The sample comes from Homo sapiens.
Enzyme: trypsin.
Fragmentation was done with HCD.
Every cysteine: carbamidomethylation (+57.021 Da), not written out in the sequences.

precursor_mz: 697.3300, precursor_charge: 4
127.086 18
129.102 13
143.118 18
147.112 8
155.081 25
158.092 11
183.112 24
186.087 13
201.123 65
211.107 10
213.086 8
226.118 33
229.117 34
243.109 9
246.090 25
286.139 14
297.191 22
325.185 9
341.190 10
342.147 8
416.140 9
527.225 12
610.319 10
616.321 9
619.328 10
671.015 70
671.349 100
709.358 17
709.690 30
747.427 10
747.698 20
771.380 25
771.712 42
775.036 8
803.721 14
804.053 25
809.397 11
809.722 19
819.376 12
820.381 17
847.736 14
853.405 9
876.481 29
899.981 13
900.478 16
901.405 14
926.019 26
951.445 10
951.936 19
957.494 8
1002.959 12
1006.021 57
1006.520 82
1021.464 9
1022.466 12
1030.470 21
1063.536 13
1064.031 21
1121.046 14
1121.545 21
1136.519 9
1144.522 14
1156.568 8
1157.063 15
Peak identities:
129.102 → y1-H2O
147.112 → y1
158.092 → int(NA-CO)
186.087 → int(NA)
201.123 → a2
211.107 → b2-H2O
213.086 → int(DP)
229.117 → b2
246.090 → int(MN)
342.147 → b3-H2O
416.140 → int(NADD)
527.225 → b5-H2O
619.328 → y5
671.349 → y17^3
709.690 → y18^3
747.427 → y6
771.712 → y20^3
804.053 → b21^3
809.722 → y21^3
853.405 → y22^3
900.478 → y15^2
1006.520 → y17^2
1064.031 → y18^2
1121.545 → y19^2
1157.063 → y20^2
Putative IDs:
* EVMNADDPDLQ[+0.9840]RPDEEAIKEITEK | 45%
* EVMN[+0.9840]ADDPDLQRPDEEAIKEITEK | 25%
* EVMNADDPDLQRPDEEAIKEITEK selected as M+1 | 20%
Protein match: SNW domain-containing protein 1 (SNW1, Q13573) | Taxon: Homo sapiens | Precursor neutral mass: 2785.291 Da